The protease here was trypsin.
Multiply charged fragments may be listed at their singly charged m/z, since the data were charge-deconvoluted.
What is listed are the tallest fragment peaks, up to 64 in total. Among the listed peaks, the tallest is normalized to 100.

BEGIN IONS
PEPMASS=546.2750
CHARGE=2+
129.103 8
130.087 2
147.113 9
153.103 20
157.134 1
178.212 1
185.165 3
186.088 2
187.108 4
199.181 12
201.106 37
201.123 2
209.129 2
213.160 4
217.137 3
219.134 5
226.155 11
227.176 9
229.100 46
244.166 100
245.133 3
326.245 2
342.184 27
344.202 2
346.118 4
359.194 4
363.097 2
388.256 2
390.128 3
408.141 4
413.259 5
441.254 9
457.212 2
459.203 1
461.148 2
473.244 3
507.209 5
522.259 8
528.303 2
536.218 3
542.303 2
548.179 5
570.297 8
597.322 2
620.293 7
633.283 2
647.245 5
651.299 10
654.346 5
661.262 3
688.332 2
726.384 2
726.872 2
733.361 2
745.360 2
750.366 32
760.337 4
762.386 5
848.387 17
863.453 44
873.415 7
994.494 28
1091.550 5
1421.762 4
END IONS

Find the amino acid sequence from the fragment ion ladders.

The neutral mass of the precursor (m/z 546.2750, 2+) is 1090.535 Da.

The y ions, taken from the C-terminus, build up from water plus a proton (19.018):
y1 147.113: +128.095 = K
y2 244.166: +97.053 = P
y3 359.194: +115.028 = D
y4 522.259: +163.065 = Y
y5 651.299: +129.040 = E
y6 750.366: +99.067 = V
y7 863.453: +113.087 = L/I
y8 994.494: +131.041 = M
MH+ minus the last y ion: 97.05 = P

b ladder from the N-terminus, baseline proton = 1.007:
b2 229.100: +228.093 = perhaps D + L/I, or E + V, or M + P, or N + N (order unknown)
b3 342.184: +113.084 = L/I
b4 441.254: +99.070 = V
b5 570.297: +129.043 = E
b6 733.361: +163.064 = Y
b7 848.387: +115.026 = D
Spacing between the final b ion and MH+ minus water: 225.15 = perhaps K + P (order unknown)

We match the spectrum to PMIVEYDPK, calculated mass 1090.537 Da. The mass differences alone cannot distinguish L from I.

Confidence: 99%
Peak identities: 147.11: y1, 244.17: y2, 359.19: y3, 522.26: y4, 651.30: y5, 750.37: y6, 863.45: y7, 994.49: y8, 229.10: b2, 342.18: b3, 441.25: b4, 570.30: b5, 733.36: b6, 848.39: b7, 129.10: y1-H2O, 130.09: y1-NH3, 226.16: y2-H2O, 633.28: y5-H2O, 201.11: a2, 413.26: a4, 542.30: a5, 1091.55: precursor, 185.17: int IV-CO, 213.16: int IV, 217.14: int MI-CO, 245.13: int MI, 344.20: int MIV, 390.13: int EYD-H2O, 408.14: int EYD, 473.24: int MIVE, 507.21: int VEYD